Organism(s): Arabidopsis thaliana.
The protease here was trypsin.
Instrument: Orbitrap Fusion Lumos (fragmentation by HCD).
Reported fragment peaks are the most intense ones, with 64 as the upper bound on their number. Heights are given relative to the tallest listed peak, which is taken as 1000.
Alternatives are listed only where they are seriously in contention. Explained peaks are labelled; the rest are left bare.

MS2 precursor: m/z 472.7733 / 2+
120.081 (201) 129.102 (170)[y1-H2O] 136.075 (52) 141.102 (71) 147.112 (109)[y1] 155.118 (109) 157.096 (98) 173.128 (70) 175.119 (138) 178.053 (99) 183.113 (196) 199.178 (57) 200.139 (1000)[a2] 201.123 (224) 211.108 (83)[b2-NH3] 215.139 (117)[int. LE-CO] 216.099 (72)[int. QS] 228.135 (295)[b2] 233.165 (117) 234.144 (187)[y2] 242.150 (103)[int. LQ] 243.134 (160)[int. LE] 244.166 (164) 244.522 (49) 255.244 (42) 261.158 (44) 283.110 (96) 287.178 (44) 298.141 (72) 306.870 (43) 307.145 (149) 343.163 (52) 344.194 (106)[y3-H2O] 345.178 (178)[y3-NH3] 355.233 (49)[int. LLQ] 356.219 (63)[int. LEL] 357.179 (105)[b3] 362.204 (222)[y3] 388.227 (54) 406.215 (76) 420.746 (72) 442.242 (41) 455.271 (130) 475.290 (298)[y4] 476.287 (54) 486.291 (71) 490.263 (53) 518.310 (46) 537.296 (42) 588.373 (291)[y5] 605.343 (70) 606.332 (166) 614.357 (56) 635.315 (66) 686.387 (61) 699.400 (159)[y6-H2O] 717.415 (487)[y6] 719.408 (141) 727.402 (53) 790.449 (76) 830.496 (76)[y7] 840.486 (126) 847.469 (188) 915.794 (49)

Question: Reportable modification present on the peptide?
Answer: No, there is none to report.

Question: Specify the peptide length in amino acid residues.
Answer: 8 residues in total.

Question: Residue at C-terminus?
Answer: Lysine [K].

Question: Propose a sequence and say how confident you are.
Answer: {"NLELLQSK": 0.99}

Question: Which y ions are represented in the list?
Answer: y1, y2, y3, y4, y5, y6 and y7.